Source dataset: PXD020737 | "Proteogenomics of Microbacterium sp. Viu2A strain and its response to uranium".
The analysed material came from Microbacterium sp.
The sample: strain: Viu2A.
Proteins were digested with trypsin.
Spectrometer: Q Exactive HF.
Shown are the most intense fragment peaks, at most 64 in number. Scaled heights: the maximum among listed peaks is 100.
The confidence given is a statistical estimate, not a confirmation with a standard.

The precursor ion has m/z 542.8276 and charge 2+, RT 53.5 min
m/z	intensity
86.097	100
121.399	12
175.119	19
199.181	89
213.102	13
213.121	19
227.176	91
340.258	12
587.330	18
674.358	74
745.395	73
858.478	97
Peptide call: LLLASGANAVR, probability 0.99
Theoretical neutral mass: 1083.6400 Da
Share of listed intensity explained: 93%
Neutral mass: 1083.641 Da
Stretches of unproven order: G6-V10
Peak labels: 86.097: imm(L/I); 175.119: y(1)+; 199.181: a(2)+; 227.176: b(2)+; 340.258: b(3)+; 587.330: y(6)+; 674.358: y(7)+; 745.395: y(8)+; 858.478: y(9)+